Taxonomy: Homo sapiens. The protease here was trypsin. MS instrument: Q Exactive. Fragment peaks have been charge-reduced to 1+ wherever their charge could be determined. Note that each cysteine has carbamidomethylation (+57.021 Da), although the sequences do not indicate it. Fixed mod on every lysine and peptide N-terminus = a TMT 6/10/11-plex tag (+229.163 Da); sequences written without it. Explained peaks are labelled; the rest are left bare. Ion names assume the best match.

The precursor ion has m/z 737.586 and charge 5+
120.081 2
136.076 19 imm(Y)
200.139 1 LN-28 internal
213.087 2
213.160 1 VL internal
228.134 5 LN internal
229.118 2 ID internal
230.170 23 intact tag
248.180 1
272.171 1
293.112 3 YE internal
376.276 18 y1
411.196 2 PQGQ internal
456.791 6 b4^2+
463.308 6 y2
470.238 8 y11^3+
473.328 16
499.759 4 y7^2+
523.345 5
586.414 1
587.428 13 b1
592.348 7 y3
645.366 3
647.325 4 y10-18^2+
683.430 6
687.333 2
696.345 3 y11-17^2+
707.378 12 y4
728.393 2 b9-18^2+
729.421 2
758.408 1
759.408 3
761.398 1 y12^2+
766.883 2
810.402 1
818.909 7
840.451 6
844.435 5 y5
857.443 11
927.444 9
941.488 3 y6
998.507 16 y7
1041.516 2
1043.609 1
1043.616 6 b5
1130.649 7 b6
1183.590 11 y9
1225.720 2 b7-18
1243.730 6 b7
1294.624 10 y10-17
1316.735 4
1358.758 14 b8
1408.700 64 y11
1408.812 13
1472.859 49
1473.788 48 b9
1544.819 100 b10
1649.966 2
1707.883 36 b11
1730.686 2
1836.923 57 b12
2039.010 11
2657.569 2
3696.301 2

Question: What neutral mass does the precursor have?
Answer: That works out to 3682.894 Da: (m/z − 1.00728) × 5.

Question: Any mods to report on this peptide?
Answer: No modification to report.

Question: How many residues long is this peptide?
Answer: The peptide is 27 residues long.

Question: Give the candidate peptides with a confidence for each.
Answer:
1. KPPMMSIDDAYEVLNLPQGQGPHDESK, 99%

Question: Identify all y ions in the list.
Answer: y1, y2, y3, y4, y5, y6, y7, y9, y11 and y12.

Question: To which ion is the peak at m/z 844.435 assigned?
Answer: The signal at m/z 844.435 is annotated y5: the last 5 residues (HDESK), charge 1+.

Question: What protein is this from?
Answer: DnaJ homolog subfamily C member 13 (DNAJC13, O75165), residues 1293 to 1319.

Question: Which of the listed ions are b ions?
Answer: b1, b4, b5, b6, b7, b8, b9, b10, b11 and b12.